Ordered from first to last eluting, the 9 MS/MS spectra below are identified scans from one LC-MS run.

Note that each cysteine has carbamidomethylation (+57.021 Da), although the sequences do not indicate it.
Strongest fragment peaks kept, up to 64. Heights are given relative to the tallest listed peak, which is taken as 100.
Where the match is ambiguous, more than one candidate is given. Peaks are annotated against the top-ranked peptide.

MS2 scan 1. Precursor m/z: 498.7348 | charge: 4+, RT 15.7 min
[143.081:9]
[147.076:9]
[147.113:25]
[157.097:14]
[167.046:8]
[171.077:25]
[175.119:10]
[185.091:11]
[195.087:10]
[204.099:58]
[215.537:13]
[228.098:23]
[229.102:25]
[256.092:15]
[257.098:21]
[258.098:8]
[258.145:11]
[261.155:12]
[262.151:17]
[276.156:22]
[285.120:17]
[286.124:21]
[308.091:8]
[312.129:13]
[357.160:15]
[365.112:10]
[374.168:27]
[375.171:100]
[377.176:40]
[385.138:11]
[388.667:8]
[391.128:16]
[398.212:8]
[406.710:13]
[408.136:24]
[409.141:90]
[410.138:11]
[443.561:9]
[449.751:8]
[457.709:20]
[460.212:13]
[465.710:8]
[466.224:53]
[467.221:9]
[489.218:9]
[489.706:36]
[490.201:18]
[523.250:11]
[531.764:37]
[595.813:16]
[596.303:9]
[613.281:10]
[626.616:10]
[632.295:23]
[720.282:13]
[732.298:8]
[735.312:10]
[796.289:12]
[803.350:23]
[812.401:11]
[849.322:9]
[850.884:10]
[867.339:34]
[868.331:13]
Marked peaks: [(147.113, "y1 +K"), (261.155, "y3 +GG"), (398.212, "y4 +H"), (531.764, "y11++"), (595.813, "y12++ +K"), (850.884, "y16++"), (613.281, "y17+++ +H"), (632.295, "y18+++ +G"), (465.710, "b8++"), (489.218, "b14+++"), (466.224, "y9-NH3++"), (523.250, "y11-NH3++")]
Best candidate: PGHDEEHKGGAGRHEHGGK (prob. 99%)
Mods: none | Calculated monoisotopic mass: 1990.9106 Da | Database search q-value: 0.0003

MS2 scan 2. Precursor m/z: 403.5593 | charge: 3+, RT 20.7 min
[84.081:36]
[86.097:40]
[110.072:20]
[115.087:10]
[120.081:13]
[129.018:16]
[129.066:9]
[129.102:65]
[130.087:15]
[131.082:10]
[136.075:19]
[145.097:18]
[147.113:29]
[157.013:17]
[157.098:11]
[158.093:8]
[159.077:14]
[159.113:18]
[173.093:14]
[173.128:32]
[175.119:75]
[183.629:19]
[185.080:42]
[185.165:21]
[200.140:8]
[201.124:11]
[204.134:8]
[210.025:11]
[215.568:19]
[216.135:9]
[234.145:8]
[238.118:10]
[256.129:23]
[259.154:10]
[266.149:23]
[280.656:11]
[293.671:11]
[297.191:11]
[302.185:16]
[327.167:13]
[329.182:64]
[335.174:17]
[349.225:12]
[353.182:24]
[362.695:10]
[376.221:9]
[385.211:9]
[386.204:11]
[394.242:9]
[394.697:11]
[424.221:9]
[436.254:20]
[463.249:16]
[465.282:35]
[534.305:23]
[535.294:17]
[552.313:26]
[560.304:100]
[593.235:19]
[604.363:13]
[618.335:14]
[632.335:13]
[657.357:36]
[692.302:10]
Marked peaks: [(147.113, "y1 +K"), (234.145, "y2 +S"), (376.221, "y4 +AA"), (463.249, "y5 +S"), (560.304, "y6 +P"), (280.656, "y6++"), (657.357, "y7 +P"), (329.182, "y7++"), (200.140, "b2 +KA"), (297.191, "b3 +P"), (394.242, "b4 +P"), (465.282, "b5 +A"), (552.313, "b6 +S"), (129.102, "y1-H2O"), (130.087, "y1-NH3"), (216.135, "y2-H2O"), (534.305, "b6-H2O"), (632.335, "b7-NH3"), (238.118, "PAS-H2O internal"), (256.129, "PAS internal"), (266.149, "APP internal"), (327.167, "PSAA internal"), (353.182, "PPAS internal"), (424.221, "PPSAA internal"), (84.081, "immonium K-NH3")]
Best candidate: KAPPASPPSAASK (prob. 99%)
Mods: none | Calculated monoisotopic mass: 1207.6561 Da | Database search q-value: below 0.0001

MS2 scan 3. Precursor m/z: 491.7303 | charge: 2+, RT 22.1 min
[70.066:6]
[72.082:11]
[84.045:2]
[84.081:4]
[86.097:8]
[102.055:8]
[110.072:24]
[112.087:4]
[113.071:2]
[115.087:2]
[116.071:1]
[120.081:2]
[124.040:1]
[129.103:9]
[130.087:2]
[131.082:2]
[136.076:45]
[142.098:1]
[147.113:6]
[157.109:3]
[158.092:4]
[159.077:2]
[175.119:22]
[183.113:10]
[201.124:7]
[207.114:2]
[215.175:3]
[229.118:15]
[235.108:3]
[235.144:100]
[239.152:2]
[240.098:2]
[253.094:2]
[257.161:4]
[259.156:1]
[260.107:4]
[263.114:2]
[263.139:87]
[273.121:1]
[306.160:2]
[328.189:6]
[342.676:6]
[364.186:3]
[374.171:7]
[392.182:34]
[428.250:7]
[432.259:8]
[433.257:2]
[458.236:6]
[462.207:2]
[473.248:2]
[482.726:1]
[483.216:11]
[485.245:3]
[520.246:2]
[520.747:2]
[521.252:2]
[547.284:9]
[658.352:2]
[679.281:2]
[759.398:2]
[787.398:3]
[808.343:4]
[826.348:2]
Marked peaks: [(175.119, "y1 +R"), (679.281, "y6"), (826.348, "y7 +F"), (808.343, "b7"), (157.109, "y1-H2O"), (158.092, "y1-NH3"), (273.121, "y2-NH3"), (482.726, "precursor-H2O++"), (483.216, "precursor-NH3++"), (112.087, "immonium R-NH3"), (120.081, "immonium F")]
Best candidate: RFGMSNDR (prob. 90%)
Mods: none | Calculated monoisotopic mass: 981.4450 Da | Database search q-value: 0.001
Probably mixed in: VRSDISEHDSVAR/3 at m/z 490.91, with y4 432.259, b4 458.236, y5 547.284, b6 658.352, b7 787.398

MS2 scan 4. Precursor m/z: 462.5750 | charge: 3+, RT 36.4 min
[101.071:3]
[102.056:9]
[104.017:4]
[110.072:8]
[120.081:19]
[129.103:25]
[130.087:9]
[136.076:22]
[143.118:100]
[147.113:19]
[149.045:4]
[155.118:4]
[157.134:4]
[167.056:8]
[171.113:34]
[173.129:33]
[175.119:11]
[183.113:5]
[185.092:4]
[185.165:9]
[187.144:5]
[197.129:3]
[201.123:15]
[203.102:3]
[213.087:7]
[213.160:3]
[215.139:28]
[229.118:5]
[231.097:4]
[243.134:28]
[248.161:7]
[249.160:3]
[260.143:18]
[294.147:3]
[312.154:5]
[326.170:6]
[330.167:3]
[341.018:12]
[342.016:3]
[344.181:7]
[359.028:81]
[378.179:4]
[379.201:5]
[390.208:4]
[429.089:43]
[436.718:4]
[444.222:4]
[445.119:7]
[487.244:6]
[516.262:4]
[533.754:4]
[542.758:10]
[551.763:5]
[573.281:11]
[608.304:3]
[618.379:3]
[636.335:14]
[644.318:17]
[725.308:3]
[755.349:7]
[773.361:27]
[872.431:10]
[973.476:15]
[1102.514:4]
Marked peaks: [(147.113, "y1 +K"), (248.161, "y2 +T"), (379.201, "y3 +M"), (516.262, "y4 +H"), (573.281, "y5 +G"), (644.318, "y6 +A"), (773.361, "y7 +E"), (872.431, "y8 +V"), (436.718, "y8++"), (973.476, "y9 +T"), (487.244, "y9++"), (1102.514, "y10 +E"), (551.763, "y10++"), (608.304, "y11++ +I"), (171.113, "b2 +AV"), (129.103, "y1-H2O"), (130.087, "y1-NH3"), (755.349, "y7-H2O"), (378.179, "y7-H2O++"), (542.758, "y10-H2O++"), (143.118, "a2"), (312.154, "ETV-H2O internal"), (326.170, "IET-H2O internal"), (330.167, "ETV internal"), (344.181, "IET internal"), (102.056, "immonium E"), (110.072, "immonium H")]
Best candidate: AVIETVEAGHMTK (prob. 99%)
Mods: none | Calculated monoisotopic mass: 1384.7021 Da | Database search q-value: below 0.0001

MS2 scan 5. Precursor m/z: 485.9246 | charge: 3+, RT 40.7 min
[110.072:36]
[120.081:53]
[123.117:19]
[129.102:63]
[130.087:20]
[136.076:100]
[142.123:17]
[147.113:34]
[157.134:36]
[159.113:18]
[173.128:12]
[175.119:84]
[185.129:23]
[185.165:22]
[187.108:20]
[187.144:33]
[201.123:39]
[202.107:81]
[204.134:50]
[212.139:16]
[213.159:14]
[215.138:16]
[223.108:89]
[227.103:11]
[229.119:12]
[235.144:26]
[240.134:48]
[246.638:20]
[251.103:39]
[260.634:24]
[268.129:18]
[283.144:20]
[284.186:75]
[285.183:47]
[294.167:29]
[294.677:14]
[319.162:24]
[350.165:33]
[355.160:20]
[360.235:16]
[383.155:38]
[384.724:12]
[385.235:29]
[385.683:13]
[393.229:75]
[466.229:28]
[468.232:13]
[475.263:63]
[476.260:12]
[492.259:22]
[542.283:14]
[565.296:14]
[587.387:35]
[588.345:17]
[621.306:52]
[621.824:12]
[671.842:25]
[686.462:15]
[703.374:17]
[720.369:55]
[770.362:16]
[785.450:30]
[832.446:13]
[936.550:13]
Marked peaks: [(147.113, "y1 +K"), (204.134, "y2 +G"), (319.162, "y3 +D"), (466.229, "y4 +F"), (565.296, "y5 +V"), (832.446, "y8 +GPL"), (542.283, "y10++ +HN"), (671.842, "y13++ +TGT"), (215.138, "b2 +LT"), (129.102, "y1-H2O"), (130.087, "y1-NH3"), (187.108, "y2-NH3"), (492.259, "b5-H2O"), (187.144, "a2"), (110.072, "immonium H"), (120.081, "immonium F")]
Best candidate: LTGTHNGPLVFDGK (prob. 99%)
Mods: none | Calculated monoisotopic mass: 1454.7518 Da | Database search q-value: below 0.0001

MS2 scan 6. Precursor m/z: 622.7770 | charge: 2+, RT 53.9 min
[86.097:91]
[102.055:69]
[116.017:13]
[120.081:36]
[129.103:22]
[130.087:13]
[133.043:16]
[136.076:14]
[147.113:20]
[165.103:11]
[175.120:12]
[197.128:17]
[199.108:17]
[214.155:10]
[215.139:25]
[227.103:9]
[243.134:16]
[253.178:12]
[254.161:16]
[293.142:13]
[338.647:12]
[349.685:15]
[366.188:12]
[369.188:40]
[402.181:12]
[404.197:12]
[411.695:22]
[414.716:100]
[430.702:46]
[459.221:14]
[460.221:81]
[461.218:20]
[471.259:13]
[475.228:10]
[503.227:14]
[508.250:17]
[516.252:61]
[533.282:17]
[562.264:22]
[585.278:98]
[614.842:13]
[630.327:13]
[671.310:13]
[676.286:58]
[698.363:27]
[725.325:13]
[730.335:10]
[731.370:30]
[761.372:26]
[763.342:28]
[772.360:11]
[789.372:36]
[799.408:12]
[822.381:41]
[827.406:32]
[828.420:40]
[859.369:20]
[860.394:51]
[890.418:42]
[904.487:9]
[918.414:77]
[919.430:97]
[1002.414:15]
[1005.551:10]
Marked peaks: [(175.120, "y1 +R"), (508.250, "y4 +FAD"), (671.310, "y5 +Y"), (772.360, "y6 +T"), (1002.414, "y8 +DD"), (243.134, "b2 +EL"), (102.055, "a1"), (215.139, "a2"), (86.097, "immonium L/I"), (120.081, "immonium F"), (136.076, "immonium Y")]
Best candidate: ELDDTYFADR (prob. 99%)
Mods: none | Calculated monoisotopic mass: 1243.5357 Da | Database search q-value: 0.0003

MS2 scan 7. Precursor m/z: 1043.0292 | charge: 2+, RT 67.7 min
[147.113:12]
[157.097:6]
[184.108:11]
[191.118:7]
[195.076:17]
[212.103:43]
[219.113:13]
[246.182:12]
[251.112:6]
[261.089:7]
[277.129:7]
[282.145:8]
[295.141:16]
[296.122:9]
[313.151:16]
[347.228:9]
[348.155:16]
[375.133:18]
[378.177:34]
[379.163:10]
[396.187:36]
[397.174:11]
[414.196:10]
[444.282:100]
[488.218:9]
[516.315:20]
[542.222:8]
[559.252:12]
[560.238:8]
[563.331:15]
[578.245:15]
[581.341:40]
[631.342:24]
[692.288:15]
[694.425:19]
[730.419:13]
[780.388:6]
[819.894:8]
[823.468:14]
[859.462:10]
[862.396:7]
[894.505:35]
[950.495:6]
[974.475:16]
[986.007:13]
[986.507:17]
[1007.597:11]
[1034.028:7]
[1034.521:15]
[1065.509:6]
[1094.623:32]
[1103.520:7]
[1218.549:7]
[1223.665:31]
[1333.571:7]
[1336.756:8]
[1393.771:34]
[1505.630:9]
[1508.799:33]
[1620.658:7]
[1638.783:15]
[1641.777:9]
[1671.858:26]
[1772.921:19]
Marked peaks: [(147.113, "y1 +K"), (347.228, "y3 +SI"), (444.282, "y4 +P"), (581.341, "y5 +H"), (694.425, "y6 +I"), (823.468, "y7 +E"), (894.505, "y8 +A"), (1007.597, "y9 +I"), (1094.623, "y10 +S"), (1223.665, "y11 +E"), (1336.756, "y12 +L"), (1393.771, "y13 +G"), (1508.799, "y14 +D"), (1671.858, "y15 +Y"), (1772.921, "y16 +T"), (986.007, "y18++ +PT"), (212.103, "b2 +NP"), (313.151, "b3 +T"), (414.196, "b4 +T"), (692.288, "b6 +YD"), (862.396, "b8 +GL"), (1641.777, "b15"), (563.331, "y5-H2O"), (195.076, "b2-NH3"), (295.141, "b3-H2O"), (296.122, "b3-NH3"), (396.187, "b4-H2O"), (397.174, "b4-NH3"), (559.252, "b5-H2O"), (560.238, "b5-NH3"), (184.108, "a2"), (1034.028, "precursor-H2O++"), (1034.521, "precursor-NH3++"), (578.245, "PTTYD internal"), (986.507, "y18++ iso1")]
Best candidate: NPTTYDGLESIAEIHPSIK (prob. 99%)
Mods: none | Calculated monoisotopic mass: 2084.0426 Da | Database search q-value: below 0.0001
Probably mixed in: MENLYTGQGVGVEEDGDDDEDEVDGNVVK/3 at m/z 1043.11, with y2 246.182, b2 261.089, b3 375.133, b4 488.218, y5 516.315, y6 631.342, y9 974.475, y10 1103.520, y11 1218.549, y12 1333.571, y14 1505.630, y15 1620.658

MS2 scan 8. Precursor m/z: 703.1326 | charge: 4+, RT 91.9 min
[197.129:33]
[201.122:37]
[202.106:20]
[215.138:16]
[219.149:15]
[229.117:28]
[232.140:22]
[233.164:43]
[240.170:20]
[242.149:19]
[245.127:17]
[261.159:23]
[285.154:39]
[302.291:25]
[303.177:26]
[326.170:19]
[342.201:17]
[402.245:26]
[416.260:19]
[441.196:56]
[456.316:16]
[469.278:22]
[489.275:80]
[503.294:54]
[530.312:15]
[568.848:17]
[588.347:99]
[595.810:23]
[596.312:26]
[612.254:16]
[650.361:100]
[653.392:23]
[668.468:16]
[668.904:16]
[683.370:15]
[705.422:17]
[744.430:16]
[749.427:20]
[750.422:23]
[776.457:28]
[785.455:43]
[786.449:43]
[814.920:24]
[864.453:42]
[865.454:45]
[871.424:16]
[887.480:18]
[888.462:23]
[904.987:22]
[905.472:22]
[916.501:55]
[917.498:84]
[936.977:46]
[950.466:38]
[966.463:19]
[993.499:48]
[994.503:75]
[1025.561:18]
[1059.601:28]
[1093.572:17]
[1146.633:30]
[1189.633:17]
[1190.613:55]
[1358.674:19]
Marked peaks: [(232.140, "y2 +GR"), (402.245, "y4 +GL"), (489.275, "y5 +S"), (588.347, "y6 +V"), (744.430, "y8 +GV"), (814.920, "y16++"), (888.462, "y17++ +F"), (936.977, "y18++ +P"), (285.154, "b3 +VGQ"), (469.278, "b5 +LA"), (653.392, "b7 +LA"), (1189.633, "y12-NH3"), (904.987, "y18-CH4SO++"), (242.149, "AIG internal")]
Best candidate: VGQLALAIGNPFGLDHTLTM[Oxidation]GVVSGLGR (prob. 90%)
Mods: oxidation on M20 | Calculated monoisotopic mass: 2808.4956 Da | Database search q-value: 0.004

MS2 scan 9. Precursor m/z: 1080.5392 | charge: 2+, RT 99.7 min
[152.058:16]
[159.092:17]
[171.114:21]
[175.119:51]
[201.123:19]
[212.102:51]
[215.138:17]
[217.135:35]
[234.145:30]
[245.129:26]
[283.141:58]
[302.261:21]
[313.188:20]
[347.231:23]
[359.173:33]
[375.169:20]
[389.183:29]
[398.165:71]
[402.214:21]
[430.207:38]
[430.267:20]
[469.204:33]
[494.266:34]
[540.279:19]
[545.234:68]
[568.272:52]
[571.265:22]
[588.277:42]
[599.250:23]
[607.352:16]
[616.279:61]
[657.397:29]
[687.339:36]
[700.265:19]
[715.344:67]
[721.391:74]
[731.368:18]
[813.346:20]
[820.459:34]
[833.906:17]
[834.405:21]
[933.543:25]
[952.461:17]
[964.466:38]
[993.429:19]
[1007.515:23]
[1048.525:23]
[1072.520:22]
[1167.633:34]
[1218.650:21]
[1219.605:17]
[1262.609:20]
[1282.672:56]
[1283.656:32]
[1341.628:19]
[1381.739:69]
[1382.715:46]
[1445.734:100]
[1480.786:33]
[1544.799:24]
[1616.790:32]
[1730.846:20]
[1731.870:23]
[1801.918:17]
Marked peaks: [(234.145, "y2 +SK"), (347.231, "y3 +I"), (494.266, "y4 +M[Oxidation]"), (607.352, "y5 +L"), (721.391, "y6 +N"), (820.459, "y7 +V"), (933.543, "y8 +L"), (1167.633, "y10 +SF"), (1282.672, "y11 +D"), (1445.734, "y12 +Y"), (1544.799, "y13 +V"), (1730.846, "y15 +DA"), (1801.918, "y16 +A"), (245.129, "b2 +FP"), (359.173, "b3 +N"), (430.207, "b4 +A"), (545.234, "b5 +D"), (616.279, "b6 +A"), (715.344, "b7 +V"), (993.429, "b9 +YD"), (430.267, "y4-CH4SO"), (657.397, "y6-CH4SO"), (1381.739, "y12-CH4SO"), (599.250, "b6-NH3"), (217.135, "a2"), (402.214, "a4"), (588.277, "a6"), (171.114, "AV internal"), (201.123, "IS internal"), (212.102, "PN internal"), (283.141, "PNA internal"), (375.169, "NLM[Oxidation] internal"), (398.165, "PNAD internal"), (469.204, "PNADA internal"), (568.272, "PNADAV internal")]
Best candidate: FPNADAVYDSFLVNLM[Oxidation]ISK (prob. 99%)
Mods: oxidation on M16 | Calculated monoisotopic mass: 2159.0609 Da | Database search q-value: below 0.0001

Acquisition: The analysed material came from Ectocarpus siliculosus. Digestion: trypsin. Instrument: Q Exactive HF-X (fragmentation by HCD).